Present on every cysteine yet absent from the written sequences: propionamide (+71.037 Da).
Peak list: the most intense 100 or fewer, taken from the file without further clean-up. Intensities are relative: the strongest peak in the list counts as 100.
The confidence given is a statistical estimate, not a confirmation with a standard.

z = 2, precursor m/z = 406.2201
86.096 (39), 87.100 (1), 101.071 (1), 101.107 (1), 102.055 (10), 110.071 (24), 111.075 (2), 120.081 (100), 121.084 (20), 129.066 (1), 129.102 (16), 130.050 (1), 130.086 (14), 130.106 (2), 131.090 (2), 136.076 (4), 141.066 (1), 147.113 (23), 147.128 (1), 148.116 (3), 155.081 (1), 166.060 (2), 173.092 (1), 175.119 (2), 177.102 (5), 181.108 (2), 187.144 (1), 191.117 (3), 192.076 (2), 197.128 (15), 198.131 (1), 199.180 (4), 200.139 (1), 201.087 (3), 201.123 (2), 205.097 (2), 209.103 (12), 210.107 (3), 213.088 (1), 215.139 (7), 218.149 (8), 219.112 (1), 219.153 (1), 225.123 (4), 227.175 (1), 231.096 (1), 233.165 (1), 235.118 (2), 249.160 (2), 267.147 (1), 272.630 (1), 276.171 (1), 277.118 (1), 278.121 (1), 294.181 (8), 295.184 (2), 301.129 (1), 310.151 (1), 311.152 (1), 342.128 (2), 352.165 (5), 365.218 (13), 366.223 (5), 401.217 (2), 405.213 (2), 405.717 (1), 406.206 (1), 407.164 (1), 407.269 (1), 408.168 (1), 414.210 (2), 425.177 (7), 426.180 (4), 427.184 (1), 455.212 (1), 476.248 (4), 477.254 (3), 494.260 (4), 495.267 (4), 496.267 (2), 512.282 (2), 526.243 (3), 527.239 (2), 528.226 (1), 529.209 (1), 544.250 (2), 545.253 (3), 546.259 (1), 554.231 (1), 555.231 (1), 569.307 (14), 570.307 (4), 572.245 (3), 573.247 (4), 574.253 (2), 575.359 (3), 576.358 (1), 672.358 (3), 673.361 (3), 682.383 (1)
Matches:
- ELGFFAK, probability 0.99
Elemental formula: C40H58N8O10; Explained intensity: 62%; Bond coverage: 6 of 6; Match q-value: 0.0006; Residues whose order the peaks leave open: none
Ions assigned: {"86.10": "immonium L/I", "87.10": "immonium L/I M+1", "101.11": "immonium K", "102.06": "a1", "120.08": "immonium F", "121.08": "immonium F M+1", "129.10": "y1-H2O", "130.09": "y1-NH3", "130.11": "y1-H2O M+1", "131.09": "y1-NH3 M+1", "147.11": "y1", "148.12": "y1 M+1", "177.10": "int(GF-CO)", "191.12": "int(FA-CO)", "200.14": "y2-H2O", "201.12": "y2-NH3", "205.10": "int(GF)", "215.14": "a2", "218.15": "y2", "219.11": "int(FA)", "219.15": "y2 M+1", "225.12": "b2-H2O", "352.17": "int(GFF)", "365.22": "y3", "366.22": "y3 M+1", "512.28": "y4", "569.31": "y5", "570.31": "y5 M+1", "682.38": "y6"}
Another precursor seems to contribute: AHTDFFEAFK (3+), giving b2 209.10, y2 294.18, b3 310.15, b4 425.18, y4 494.26, b5 572.25

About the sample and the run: Digest: trypsin. Fragmentation: HCD; instrument: Orbitrap Exploris 240.